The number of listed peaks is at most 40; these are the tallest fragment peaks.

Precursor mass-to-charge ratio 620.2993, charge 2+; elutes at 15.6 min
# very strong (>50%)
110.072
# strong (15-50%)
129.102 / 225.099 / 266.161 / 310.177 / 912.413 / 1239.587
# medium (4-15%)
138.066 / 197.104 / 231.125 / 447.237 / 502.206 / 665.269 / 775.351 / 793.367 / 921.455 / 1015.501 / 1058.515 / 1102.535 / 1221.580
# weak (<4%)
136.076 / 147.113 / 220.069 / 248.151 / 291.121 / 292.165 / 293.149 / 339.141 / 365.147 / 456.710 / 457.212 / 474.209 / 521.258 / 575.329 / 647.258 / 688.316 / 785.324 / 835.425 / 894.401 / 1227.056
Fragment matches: 110.072 Imm-H; 136.076 Imm-Y; 197.104 a2; 225.099 b2; 266.161 int KH; 292.165 y2-18; 293.149 y2-17; 310.177 y2; 339.141 b3; 365.147 int SNY; 447.237 y3; 456.710 b7-18(2+); 474.209 a4; 502.206 b4; 575.329 y4; 647.258 b5-18; 665.269 b5; 775.351 b6-18; 793.367 b6; 912.413 b7-18; 1015.501 y7; 1058.515 b8; 1102.535 y8; 1239.587 precursor
Shortlist:
- HSNYYKHKY, almost certain
Chemical formula: C58H78N16O15
Calculated monoisotopic mass: 1238.5833 Da
Mass error: +0.6 ppm
Intensity explained: 77%
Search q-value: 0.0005
Species: Homo sapiens
Observed mass: 1238.584 Da

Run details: Sample origin: Homo sapiens. Conditions of this sample: extract: MHC class I immunoprecipitated peptides. Digestion enzyme: none used. Analysis was carried out on orbitrap.